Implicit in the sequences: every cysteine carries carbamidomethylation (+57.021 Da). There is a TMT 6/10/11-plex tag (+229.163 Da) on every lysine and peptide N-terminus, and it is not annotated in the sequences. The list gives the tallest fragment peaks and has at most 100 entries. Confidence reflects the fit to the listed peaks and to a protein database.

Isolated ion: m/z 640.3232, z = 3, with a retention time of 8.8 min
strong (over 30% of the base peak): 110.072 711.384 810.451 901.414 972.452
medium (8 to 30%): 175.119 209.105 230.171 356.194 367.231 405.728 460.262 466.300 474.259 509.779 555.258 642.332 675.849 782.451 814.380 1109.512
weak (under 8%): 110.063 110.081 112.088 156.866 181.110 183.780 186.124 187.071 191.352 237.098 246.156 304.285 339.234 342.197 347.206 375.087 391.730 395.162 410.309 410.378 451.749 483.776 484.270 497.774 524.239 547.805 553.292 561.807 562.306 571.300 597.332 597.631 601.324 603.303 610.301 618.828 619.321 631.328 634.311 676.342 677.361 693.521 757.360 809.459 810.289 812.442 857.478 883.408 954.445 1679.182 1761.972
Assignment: HVMNVHASGDASHTAR (99%)
Modified residues: only the fixed ones | Mass error: +2.4 ppm | Bond coverage: 14 of 15 | Observed mass: 1917.948 Da
Ion assignments:
imm(H): 110.072
imm(R-NH3): 112.088
y1: 175.119
internal HA-CO: 181.110
internal DA: 187.071
internal HA: 209.105
whole tag: 230.171
y2: 246.156
a1: 339.234
y3: 347.206
b4++: 356.194
b1: 367.231
b5++: 405.728
b2: 466.300
b6++: 474.259
y4: 484.270
b7++: 509.779
b8++: 553.292
y11++: 555.258
y5: 571.300
y6: 642.332
b4: 711.384
y7: 757.360
a5: 782.451
b5: 810.451
y8: 814.380
y9-H2O: 883.408
y9: 901.414
y10-H2O: 954.445
y10: 972.452
y11: 1109.512

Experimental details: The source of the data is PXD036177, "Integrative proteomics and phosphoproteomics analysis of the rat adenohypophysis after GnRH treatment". The biological material was derived from Rattus norvegicus. The sample: material: adenohypophysis; multiplexed conditions: negative control and GnRH (gonadorelin) treated. Proteolysis was carried out with trypsin. The fragmentation method was HCD, and the measurements were made on Q Exactive HF.